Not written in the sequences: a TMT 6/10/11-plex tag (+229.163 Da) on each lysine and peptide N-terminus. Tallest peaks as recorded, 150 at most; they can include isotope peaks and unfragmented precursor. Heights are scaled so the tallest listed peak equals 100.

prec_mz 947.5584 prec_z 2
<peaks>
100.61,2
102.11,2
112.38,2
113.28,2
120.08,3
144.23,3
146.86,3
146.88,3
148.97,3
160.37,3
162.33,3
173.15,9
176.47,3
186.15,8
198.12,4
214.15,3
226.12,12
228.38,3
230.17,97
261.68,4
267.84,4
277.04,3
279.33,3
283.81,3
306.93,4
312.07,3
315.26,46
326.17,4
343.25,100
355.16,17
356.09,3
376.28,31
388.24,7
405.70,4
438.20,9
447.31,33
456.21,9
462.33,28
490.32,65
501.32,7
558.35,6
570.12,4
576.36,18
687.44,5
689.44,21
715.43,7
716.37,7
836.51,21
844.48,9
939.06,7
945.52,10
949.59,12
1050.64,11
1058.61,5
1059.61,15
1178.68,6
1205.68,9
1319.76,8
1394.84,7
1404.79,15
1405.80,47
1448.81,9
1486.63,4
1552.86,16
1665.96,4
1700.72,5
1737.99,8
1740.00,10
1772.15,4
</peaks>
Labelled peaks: 376.28 = y1, 447.31 = y2, 576.36 = y3, 689.44 = y4, 836.51 = y5, 949.59 = y6, 1050.64 = y7, 1404.79 = y10, 343.25 = b1, 490.32 = b2, 715.43 = b4, 844.48 = b5, 945.52 = b6, 1058.61 = b7, 1205.68 = b8, 558.35 = y3-H2O, 315.26 = a1, 462.33 = a2, 687.44 = a4, 198.12 = int. PQ-CO, 226.12 = int. PQ, 355.16 = int. PQE, 456.21 = int. PQET, 716.37 = int. PQETLF, 120.08 = immonium F, 230.17 = tag ion
Candidate peptides:
1. LFPQETLFLEAK (99%)
PTMs: only the fixed ones
Chemical formula: C85[13C]8H146N16[15N]2O23
Error: +0.3 ppm
Share of listed intensity explained: 70%
Bonds covered: 10 of 11
Order not fixed by the main ion series: P3-Q4

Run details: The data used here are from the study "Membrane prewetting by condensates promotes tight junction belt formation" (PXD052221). Sample organism: Canis lupus familiaris. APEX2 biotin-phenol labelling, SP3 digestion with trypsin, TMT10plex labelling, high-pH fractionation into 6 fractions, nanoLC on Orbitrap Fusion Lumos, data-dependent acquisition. Sample details: strain: MDCK-II. Enzymatic digestion was performed using trypsin. Run on Orbitrap Fusion Lumos.